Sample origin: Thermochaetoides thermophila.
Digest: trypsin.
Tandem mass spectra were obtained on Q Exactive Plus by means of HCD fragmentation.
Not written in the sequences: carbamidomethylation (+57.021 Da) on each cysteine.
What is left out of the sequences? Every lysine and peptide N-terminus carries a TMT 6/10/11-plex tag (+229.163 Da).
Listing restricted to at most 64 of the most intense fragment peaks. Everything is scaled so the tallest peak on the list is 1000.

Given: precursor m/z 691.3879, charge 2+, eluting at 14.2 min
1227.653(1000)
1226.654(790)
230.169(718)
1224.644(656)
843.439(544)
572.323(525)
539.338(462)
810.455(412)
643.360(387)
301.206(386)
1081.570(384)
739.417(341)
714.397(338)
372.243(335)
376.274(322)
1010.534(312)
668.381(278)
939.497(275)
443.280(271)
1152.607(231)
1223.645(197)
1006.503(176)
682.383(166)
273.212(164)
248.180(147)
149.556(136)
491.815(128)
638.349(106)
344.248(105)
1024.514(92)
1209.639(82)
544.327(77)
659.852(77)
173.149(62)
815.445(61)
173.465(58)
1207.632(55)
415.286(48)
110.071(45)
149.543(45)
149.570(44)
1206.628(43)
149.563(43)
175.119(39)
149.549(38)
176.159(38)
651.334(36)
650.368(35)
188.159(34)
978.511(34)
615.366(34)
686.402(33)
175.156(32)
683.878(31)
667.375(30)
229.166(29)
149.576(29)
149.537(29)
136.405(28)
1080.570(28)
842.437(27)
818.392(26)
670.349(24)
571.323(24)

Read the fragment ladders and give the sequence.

Neutral precursor mass: 1380.761 Da, from m/z 691.3879 at charge 2+.

y ions, from the C-terminus, starting at water plus a proton (19.018):
y1 376.274: +357.256 = K(+229.16)
y2 539.338: +163.064 = Y
y3 668.381: +129.043 = E
y4 739.417: +71.036 = A
y5 810.455: +71.038 = A
y6 939.497: +129.042 = E
y7 1010.534: +71.037 = A
y8 1081.570: +71.036 = A
Interval from the last y ion to the full peptide (MH+): 300.20 = A with the terminal +229.16

b-ion series, N-terminus onward, starting at 1.007 (a proton):
b1 301.206: +300.199 = A with the terminal +229.16
b2 372.243: +71.037 = A
b3 443.280: +71.037 = A
b4 572.323: +129.043 = E
b5 643.360: +71.037 = A
b6 714.397: +71.037 = A
b7 843.439: +129.042 = E
b8 1006.503: +163.064 = Y
Delta (MH+ - H2O - last b): 357.25 = K(+229.16)

AAAEAAEYK matches; calculated mass 1380.765 Da.

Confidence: high, 99%
Fragment ions: 230.169 (tag ion) | 273.212 (a1) | 301.206 (b1) | 344.248 (a2) | 372.243 (b2) | 376.274 (y1) | 415.286 (a3) | 443.280 (b3) | 539.338 (y2) | 544.327 (a4) | 572.323 (b4) | 615.366 (a5) | 643.360 (b5) | 650.368 (y3-H2O) | 668.381 (y3) | 682.383 (precursor-H2O++) | 686.402 (a6) | 714.397 (b6) | 739.417 (y4) | 810.455 (y5) | 815.445 (a7) | 843.439 (b7) | 939.497 (y6) | 978.511 (a8) | 1006.503 (b8) | 1010.534 (y7) | 1081.570 (y8)